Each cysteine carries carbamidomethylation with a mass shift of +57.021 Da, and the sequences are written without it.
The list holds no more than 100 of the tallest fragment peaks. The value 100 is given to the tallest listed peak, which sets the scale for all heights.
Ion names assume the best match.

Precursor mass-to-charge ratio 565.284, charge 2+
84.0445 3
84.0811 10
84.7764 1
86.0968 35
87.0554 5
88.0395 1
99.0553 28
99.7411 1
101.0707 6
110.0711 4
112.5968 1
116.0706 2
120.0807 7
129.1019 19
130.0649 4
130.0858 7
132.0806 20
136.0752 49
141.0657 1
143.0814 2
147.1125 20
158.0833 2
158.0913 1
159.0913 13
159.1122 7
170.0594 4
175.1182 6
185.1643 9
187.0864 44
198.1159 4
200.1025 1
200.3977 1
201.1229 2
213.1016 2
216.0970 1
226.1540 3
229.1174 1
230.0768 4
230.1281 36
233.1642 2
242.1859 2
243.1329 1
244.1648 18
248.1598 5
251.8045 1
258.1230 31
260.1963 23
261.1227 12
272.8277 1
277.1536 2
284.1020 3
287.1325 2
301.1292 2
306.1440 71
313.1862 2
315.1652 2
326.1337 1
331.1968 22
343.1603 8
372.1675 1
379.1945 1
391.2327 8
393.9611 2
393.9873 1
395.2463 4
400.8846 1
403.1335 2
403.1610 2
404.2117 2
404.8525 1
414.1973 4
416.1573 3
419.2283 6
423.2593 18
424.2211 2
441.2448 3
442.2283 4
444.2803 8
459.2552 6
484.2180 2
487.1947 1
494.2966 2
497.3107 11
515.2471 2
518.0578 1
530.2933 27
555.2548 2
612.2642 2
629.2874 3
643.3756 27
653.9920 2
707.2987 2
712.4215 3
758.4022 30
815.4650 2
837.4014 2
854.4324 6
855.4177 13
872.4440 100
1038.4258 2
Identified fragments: 84.0445 is imm. Q-17 | 84.0811 is imm. K-17 | 86.0968 is imm. L/I | 87.0554 is imm. N | 88.0395 is imm. D | 101.0707 is imm. Q | 129.1019 is y(1)-18 | 130.0858 is y(1)-17 | 147.1125 is y(1) | 159.0913 is imm. W | 200.1025 is AQ internal | 201.1229 is DL-28 internal | 216.0970 is QS internal | 226.1540 is y(2)-18 | 229.1174 is DL internal | 230.0768 is ND internal | 230.1281 is a(2) | 244.1648 is y(2) | 258.1230 is b(2) | 287.1325 is AQS internal | 301.1292 is WN internal | 313.1862 is y(3)-18 | 331.1968 is y(3) | 343.1603 is NDL internal | 372.1675 is b(3) | 414.1973 is NDLA internal | 416.1573 is WND internal | 441.2448 is y(4)-18 | 442.2283 is y(4)-17 | 459.2552 is y(4) | 487.1947 is b(4) | 530.2933 is y(5) | 643.3756 is y(6) | 758.4022 is y(7) | 854.4324 is y(8)-18 | 855.4177 is y(8)-17 | 872.4440 is y(8)
Best match: AWNDLAQSPK (99%)
PTMs: none
Formula: C50H76N14O16
Monoisotopic mass: 1128.5564 Da
Bond coverage: 8 of 9
Neutral mass: 1128.553 Da
Stretches of unproven order: A1-W2

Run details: organism=Schistosoma mansoni. The peptides result from digestion with trypsin. MS/MS acquired on Q Exactive HF.